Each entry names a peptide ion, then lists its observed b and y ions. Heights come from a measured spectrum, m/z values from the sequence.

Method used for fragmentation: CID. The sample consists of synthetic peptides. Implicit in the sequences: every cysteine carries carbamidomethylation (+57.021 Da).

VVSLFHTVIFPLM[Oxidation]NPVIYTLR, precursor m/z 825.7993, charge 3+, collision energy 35
286.176 1 b3+
288.203 1 y2+
333.203 1 y5++
342.197 1 b6++
389.251 2 y3+
399.260 1 b4+
431.263 3 y7++
442.255 1 b8++
488.285 1 y8++
546.329 1 b5+
552.314 12 y4+
561.802 5 y9++
572.332 2 b10++
618.344 1 y10++
620.858 6 b11++
665.398 6 y5+
666.871 100 y11++
677.400 5 b12++
683.388 1 b6+
740.405 37 y12++
750.918 5 b13++
764.466 4 y6+
784.435 1 b7+
796.947 5 y13++
846.481 1 y14++
856.466 2 b15++
861.519 18 y7+
883.504 4 b8+
897.005 1 y15++
906.000 5 b16++
962.542 9 b17++
965.535 1 y16++
975.562 15 y8+
996.588 20 b9+
1039.069 1 y17++
1044.073 7 b18++
1094.597 2 b19++
1095.611 1 y18++
1122.598 7 y9+
1139.127 6 y19++
1143.656 45 b10+
1188.661 1 y20++
1235.682 1 y10+
1240.709 1 b11+
1332.734 6 y11+
1353.793 3 b12+
1479.803 1 y12+
1500.828 1 b13+
1614.871 1 b14+

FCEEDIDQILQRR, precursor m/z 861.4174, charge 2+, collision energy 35
308.106 6 b2+
331.220 4 y2+
407.256 36 y6++
437.149 7 b3+
459.279 5 y3+
464.770 5 y7++
521.312 67 y8++
566.192 20 b4+
572.363 13 y4+
578.825 23 y9++
643.347 31 y10++
681.218 10 b5+
685.447 12 y5+
707.868 7 y11++
774.362 7 b12++
787.883 11 y12++
794.303 13 b6+
813.505 100 y6+
909.329 24 b7+
928.532 5 y7+
1037.388 3 b8+
1041.616 8 y8+
1150.472 2 b9+
1156.643 1 y9+
1263.556 3 b10+
1547.716 10 b12+
1574.759 1 y12+

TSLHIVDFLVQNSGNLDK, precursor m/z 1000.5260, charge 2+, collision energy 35
302.171 1 b3+
375.224 4 y3+
439.230 22 b4+
489.267 5 y4+
544.291 1 y10++
546.288 7 y5+
552.314 47 b5+
563.319 2 b10++
627.348 2 b11++
633.320 27 y6+
651.382 30 b6+
675.338 3 y12++
684.370 6 b12++
747.363 41 y7+
756.396 2 b14++
766.409 45 b7+
781.415 6 y14++
813.418 5 b15++
849.944 68 y15++
869.960 8 b16++
875.422 46 y8+
906.486 17 y16++
913.478 38 b8+
927.473 18 b17++
950.002 7 y17++
974.490 67 y9+
1026.562 48 b9+
1087.574 41 y10+
1125.630 66 b10+
1234.643 68 y11+
1253.689 30 b11+
1349.670 77 y12+
1367.732 15 b12+
1448.738 100 y13+
1454.764 9 b13+
1511.785 2 b14+
1561.822 29 y14+
1625.828 6 b15+
1698.881 4 y15+
1738.912 7 b16+
1811.965 1 y16+
1853.939 2 b17+